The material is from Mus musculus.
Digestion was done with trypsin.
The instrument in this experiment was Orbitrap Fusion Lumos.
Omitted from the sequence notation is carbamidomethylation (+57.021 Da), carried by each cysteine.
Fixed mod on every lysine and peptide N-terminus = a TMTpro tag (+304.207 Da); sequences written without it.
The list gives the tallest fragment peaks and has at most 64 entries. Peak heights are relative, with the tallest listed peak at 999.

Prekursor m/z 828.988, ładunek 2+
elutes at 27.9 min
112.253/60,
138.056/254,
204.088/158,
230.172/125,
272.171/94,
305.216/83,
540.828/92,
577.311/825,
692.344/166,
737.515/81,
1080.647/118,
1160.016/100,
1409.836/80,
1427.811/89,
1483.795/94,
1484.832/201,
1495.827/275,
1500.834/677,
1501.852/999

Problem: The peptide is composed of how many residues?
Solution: Length: 9 residues.

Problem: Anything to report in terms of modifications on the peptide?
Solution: Negative.

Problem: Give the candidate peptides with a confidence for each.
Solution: {"KVEDFTGPR": "99%"}

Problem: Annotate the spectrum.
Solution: {"y2": 272.171, "y5": 577.311, "y6": 692.344, "b1": 737.515, "b4": 1080.647, "b4^2+": 540.828, "intact tag": 305.216}

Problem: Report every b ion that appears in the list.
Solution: b1 and b4.

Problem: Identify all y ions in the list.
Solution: y2, y5 and y6.

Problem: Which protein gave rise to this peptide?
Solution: Adipocyte-related X-chromosome expressed sequence 1 (Arxes1, C0HK79), residues 50 to 58.